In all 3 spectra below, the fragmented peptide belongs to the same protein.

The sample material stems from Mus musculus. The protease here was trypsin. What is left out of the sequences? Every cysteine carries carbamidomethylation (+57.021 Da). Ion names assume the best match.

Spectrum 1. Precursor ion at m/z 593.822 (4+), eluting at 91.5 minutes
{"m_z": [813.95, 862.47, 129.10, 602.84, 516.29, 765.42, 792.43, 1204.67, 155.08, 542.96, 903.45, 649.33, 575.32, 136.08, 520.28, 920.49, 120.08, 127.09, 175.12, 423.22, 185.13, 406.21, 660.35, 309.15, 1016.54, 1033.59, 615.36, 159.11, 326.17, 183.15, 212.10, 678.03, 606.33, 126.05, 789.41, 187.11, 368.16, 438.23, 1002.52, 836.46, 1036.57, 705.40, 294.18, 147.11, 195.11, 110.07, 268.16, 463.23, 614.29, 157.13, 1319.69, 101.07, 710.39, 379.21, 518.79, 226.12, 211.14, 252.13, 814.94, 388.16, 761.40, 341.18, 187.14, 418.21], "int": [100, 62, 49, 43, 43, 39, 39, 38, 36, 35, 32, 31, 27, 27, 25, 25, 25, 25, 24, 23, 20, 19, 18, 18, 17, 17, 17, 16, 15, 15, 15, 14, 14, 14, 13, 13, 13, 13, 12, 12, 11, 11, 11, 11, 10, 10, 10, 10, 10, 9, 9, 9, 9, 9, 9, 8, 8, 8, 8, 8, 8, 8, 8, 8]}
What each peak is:
175.12 → y(1)
836.46 → y(6)
1036.57 → y(8)
518.79 → y(8)^2
1204.67 → y(10)
602.84 → y(10)^2
1319.69 → y(11)
660.35 → y(11)^2
765.42 → y(13)^2
813.95 → y(14)^2
542.96 → y(14)^3
862.47 → y(15)^2
575.32 → y(15)^3
1016.54 → y(18)^2
678.03 → y(18)^3
710.39 → y(19)^3
187.11 → b(2)
341.18 → b(4)
438.23 → b(5)
649.33 → b(7)
226.12 → b(3)-H2O
159.11 → a(2)
183.15 → int(PI-CO)
195.11 → int(PP)
211.14 → int(PI)
212.10 → int(PN)
252.13 → int(GPP)
309.15 → int(PPN)
326.17 → int(PID)
406.21 → int(PPPN)
423.22 → int(PPID)
520.28 → int(PPPID)
120.08 → imm F
Match: VSGPPPNPPPIDPASLEEFKKR [99%]
Apparently also in the isolation window: GPLQSVQVFGR/2 at m/z 594.33, with b(2) 155.08, b(3) 268.16, y(3) 379.21, y(5) 606.33, y(6) 705.40, y(7) 792.43, y(8) 920.49

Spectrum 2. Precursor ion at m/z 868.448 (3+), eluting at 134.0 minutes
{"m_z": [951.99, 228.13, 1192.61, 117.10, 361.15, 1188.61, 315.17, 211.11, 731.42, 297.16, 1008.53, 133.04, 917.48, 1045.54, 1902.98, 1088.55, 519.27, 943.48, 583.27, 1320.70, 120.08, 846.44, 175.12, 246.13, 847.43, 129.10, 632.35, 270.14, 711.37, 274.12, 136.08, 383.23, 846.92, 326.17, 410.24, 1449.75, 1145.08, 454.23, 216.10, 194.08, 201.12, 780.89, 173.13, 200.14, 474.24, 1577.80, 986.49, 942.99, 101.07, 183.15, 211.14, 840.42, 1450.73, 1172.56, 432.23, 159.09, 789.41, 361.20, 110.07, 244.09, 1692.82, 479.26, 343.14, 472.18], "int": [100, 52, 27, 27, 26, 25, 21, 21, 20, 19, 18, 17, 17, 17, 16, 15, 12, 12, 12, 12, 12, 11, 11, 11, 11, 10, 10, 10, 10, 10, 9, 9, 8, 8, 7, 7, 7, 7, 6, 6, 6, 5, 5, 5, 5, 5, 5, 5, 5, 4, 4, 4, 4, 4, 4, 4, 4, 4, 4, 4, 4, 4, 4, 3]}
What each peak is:
175.12 → y(1)
361.20 → y(2)
432.23 → y(3)
519.27 → y(4)
632.35 → y(5)
731.42 → y(6)
846.44 → y(7)
917.48 → y(8)
1045.54 → y(9)
1192.61 → y(10)
1320.70 → y(11)
1449.75 → y(12)
1577.80 → y(13)
789.41 → y(13)^2
1692.82 → y(14)
846.92 → y(14)^2
1902.98 → y(16)
951.99 → y(16)^2
1008.53 → y(17)^2
1088.55 → y(18)^2
1145.08 → y(19)^2
1188.61 → y(20)^2
228.13 → b(2)
315.17 → b(3)
986.49 → b(17)^2
780.89 → y(13)-NH3^2
942.99 → y(16)-H2O^2
943.48 → y(16)-NH3^2
211.11 → b(2)-NH3
297.16 → b(3)-H2O
410.24 → b(4)-H2O
200.14 → a(2)
173.13 → int(SL-CO)
183.15 → int(IP-CO)
201.12 → int(SL)
211.14 → int(IP)
216.10 → int(QS)
244.09 → int(DQ)
246.13 → int(LC-CO)
274.12 → int(LC)
326.17 → int(PLD)
343.14 → int(SLC-H2O)
361.15 → int(SLC)
454.23 → int(PLDQ)
474.24 → int(SLCI)
583.27 → int(PLDQE)
711.37 → int(PLDQEK)
101.07 → imm Q
120.08 → imm F
133.04 → imm C(cam)
159.09 → imm W
Match: VQSLCIPLDQEKFQADVLSAWR [99%]

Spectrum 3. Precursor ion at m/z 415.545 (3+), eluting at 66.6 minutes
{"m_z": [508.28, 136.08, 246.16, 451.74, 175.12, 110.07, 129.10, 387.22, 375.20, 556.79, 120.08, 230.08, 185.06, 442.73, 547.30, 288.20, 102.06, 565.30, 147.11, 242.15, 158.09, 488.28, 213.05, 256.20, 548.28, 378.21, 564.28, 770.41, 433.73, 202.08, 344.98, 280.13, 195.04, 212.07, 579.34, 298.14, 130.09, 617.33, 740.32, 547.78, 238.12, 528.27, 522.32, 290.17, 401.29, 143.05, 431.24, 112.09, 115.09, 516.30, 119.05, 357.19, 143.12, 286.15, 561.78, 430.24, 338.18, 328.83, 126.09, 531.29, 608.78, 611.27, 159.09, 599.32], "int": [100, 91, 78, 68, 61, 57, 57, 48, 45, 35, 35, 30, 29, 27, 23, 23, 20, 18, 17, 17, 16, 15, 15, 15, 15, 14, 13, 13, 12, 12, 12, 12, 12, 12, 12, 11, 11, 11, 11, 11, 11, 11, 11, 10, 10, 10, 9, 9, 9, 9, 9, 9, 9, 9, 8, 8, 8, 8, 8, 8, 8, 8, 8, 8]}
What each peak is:
175.12 → y(1)
246.16 → y(2)
375.20 → y(3)
488.28 → y(4)
617.33 → y(5)
387.22 → y(6)^2
451.74 → y(7)^2
508.28 → y(8)^2
565.30 → y(9)^2
230.08 → b(2)
158.09 → y(1)-NH3
357.19 → y(3)-H2O
599.32 → y(5)-H2O
378.21 → y(6)-H2O^2
442.73 → y(7)-H2O^2
556.79 → y(9)-NH3^2
212.07 → b(2)-H2O
213.05 → b(2)-NH3
611.27 → b(5)-NH3
740.32 → b(6)-NH3
202.08 → a(2)
286.15 → int(ER)
528.27 → int(LERE)
102.06 → imm E
112.09 → imm R-NH3
Match: DNLERELEAR [99%]

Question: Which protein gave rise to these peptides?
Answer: Plasmalemma vesicle-associated protein (Plvap, Q91VC4).

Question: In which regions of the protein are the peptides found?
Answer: VQSLCIPLDQEKFQADVLSAWR (220-241), DNLERELEAR (356-365), VSGPPPNPPPIDPASLEEFKKR (399-420).

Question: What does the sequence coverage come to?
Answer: covered=54; length=438 residues; coverage=12%